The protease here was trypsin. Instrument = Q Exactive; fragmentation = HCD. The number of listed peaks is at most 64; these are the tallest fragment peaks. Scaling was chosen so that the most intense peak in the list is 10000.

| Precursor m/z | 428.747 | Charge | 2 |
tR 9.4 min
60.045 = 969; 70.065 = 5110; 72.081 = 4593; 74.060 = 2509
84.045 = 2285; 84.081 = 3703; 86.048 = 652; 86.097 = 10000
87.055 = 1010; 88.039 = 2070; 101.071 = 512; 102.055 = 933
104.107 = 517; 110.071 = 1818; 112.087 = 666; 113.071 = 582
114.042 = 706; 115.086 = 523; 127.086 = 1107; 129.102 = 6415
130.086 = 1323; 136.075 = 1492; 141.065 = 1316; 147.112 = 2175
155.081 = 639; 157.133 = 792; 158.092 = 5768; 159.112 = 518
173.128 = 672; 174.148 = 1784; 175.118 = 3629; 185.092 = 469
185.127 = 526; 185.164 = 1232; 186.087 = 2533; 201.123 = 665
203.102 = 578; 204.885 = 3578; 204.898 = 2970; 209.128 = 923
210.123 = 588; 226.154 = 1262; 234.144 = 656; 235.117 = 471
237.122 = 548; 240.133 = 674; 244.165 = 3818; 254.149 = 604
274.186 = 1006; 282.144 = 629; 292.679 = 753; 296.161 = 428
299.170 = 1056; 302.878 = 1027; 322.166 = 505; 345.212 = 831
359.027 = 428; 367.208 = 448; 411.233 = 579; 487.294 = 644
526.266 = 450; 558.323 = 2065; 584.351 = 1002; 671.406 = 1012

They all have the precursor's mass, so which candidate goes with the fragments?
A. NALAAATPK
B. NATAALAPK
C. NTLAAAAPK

NALAAATPK, labeled A.

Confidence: secure, 99%
Peak annotations: 86.097 (L/I immonium), 129.102 (y1-H2O), 158.092 (a2), 70.065 (P immonium), 244.165 (y2), 84.081 (K-NH3 immonium), 186.087 (b2), 74.060 (T immonium), 147.112 (y1), 558.323 (y6), 130.086 (y1-NH3), 226.154 (y2-H2O), 299.170 (b3), 671.406 (y7), 87.055 (a1), 345.212 (y3), 282.144 (b3-NH3)